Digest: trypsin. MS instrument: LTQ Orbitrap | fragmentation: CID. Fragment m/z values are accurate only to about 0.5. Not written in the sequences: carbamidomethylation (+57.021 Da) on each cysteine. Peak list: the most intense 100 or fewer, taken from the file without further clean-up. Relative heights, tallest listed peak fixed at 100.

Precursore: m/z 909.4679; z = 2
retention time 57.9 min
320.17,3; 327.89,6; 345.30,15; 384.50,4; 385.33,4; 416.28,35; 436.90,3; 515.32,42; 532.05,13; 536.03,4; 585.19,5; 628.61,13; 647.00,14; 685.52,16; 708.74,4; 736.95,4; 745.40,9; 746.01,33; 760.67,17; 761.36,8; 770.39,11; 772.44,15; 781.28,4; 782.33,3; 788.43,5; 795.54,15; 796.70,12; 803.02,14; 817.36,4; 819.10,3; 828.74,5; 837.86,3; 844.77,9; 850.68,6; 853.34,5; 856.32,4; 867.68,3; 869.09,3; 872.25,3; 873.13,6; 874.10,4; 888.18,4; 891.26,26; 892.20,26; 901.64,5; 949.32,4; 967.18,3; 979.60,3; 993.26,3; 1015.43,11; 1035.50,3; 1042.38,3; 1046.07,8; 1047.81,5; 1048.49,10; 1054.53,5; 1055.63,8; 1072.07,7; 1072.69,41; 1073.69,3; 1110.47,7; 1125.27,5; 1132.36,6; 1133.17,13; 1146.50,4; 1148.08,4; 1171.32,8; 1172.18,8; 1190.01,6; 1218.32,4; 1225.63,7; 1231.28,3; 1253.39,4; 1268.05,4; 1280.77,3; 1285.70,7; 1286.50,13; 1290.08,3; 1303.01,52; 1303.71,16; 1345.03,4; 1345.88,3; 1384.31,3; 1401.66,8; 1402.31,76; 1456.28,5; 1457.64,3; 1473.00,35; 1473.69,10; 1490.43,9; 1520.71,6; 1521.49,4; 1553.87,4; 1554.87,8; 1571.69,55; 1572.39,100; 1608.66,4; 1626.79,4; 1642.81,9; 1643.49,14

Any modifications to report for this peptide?
The answer is yes: acetylation on the N-terminus.

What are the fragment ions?
y3 = 345.30, y4 = 416.28, y5 = 515.32, y7 = 685.52, y8 = 772.44, y10 = 1015.43, y11 = 1072.69, y12 = 1171.32, y13 = 1286.50, y15 = 1490.43, y16^2 = 795.54, y17^2 = 844.77, b5 = 532.05, b6 = 647.00, b8 = 803.02, b10 = 1046.07, b11 = 1133.17, b14 = 1402.31, b15 = 1473.69, b16 = 1572.39, b17 = 1643.49, y11-H2O = 1054.53, b17-NH3 = 1626.79, b7 or y15^2 = 746.01, y11 M+1 = 1073.69

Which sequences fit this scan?
1) (+42.01)-SVVGFDVGNESGIVAVAR (confidence 90%)

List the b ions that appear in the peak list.
b5, b6, b8, b10, b11, b14, b15, b16 and b17.

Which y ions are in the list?
y3, y4, y5, y7, y8, y10, y11, y12, y13, y15, y16 and y17.

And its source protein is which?
Heat shock protein Hsp70 (Os05g0181000, B9FI09), residues 2 to 19.